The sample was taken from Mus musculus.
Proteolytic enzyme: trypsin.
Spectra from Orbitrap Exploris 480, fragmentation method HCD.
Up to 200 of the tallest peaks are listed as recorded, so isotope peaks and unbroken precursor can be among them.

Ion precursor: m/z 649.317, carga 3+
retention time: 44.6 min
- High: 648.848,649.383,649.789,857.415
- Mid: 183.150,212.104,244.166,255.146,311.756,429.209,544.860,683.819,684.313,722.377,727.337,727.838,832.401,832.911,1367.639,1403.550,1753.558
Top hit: GPGAPISPSTSHPQGPDSTR
Confidence: high, 90%
Alternative assignments: none close
Measured neutral mass: 1944.929 Da | Stretches of unproven order: G1-G3, P5-I6, P8-H12, P13-R20
Matched peaks: 857.415 is y8; 727.337 is y14++; 212.104 is b3; 832.401 is y16++; 683.819 is y13++; 727.838 is y14++ iso1; 429.209 is y8++